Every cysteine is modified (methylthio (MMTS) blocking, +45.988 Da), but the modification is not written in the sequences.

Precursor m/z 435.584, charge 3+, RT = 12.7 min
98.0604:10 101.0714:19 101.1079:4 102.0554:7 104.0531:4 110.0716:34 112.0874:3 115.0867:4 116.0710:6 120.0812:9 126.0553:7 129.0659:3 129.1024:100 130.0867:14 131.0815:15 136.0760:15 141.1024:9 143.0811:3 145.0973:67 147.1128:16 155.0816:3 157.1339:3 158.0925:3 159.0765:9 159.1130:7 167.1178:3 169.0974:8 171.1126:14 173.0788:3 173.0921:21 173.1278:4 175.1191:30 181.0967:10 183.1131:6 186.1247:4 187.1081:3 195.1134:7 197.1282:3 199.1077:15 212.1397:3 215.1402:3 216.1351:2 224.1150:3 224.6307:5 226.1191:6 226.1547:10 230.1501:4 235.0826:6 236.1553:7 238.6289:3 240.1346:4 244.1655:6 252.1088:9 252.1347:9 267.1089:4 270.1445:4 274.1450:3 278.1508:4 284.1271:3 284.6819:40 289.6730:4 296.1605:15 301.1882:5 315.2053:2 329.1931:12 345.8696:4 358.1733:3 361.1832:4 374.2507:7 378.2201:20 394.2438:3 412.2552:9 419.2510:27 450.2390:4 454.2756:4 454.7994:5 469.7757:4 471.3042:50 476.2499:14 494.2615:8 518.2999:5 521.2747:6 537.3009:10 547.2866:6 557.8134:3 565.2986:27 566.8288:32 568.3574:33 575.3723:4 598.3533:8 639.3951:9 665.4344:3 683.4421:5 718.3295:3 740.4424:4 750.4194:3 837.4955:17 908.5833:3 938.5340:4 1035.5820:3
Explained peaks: {"101.1079": "immonium K", "112.0874": "immonium R-NH3", "141.1024": "AP-CO internal", "145.0973": "a2", "155.0816": "b2-H2O", "158.0925": "y1-NH3", "167.1178": "PP-CO internal", "169.0974": "AP internal", "171.1126": "PT-CO internal", "173.0921": "b2", "175.1191": "y1", "181.0967": "PT-H2O internal", "195.1134": "PP internal", "199.1077": "PT internal", "236.1553": "y4^2+", "252.1347": "b3-H2O", "270.1445": "b3", "278.1508": "PPT-H2O internal", "284.6819": "y5^2+", "296.1605": "PPT internal", "345.8696": "y10^3+", "374.2507": "y3", "378.2201": "y11^3+", "394.2438": "PPAK internal", "419.2510": "y8^2+", "450.2390": "b5-H2O", "454.2756": "y4-NH3", "469.7757": "y9^2+", "471.3042": "y4", "494.2615": "PPTPT internal", "518.2999": "y10^2+", "537.3009": "a6", "547.2866": "b6-H2O", "565.2986": "b6", "566.8288": "y11^2+", "568.3574": "y5", "639.3951": "y6", "740.4424": "y7", "837.4955": "y8", "938.5340": "y9"}
Suggested sequence: TAPPTPTAPPAKR
Est. probability: 0.99
Elemental formula: C58H97N17O17 | Calculated mass: 1303.7248 Da | Matched intensity: 54% | Bonds covered: 10 of 12 | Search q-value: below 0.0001 | Protein: Nucleolin (LOC103514540, A0A3Q0J3Y4) | Species: Diaphorina citri

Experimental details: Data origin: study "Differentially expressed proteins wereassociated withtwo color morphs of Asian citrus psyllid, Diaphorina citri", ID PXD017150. The sample analysed here came from Diaphorina citri. The proteins were cleaved with trypsin. Measured on Q Exactive.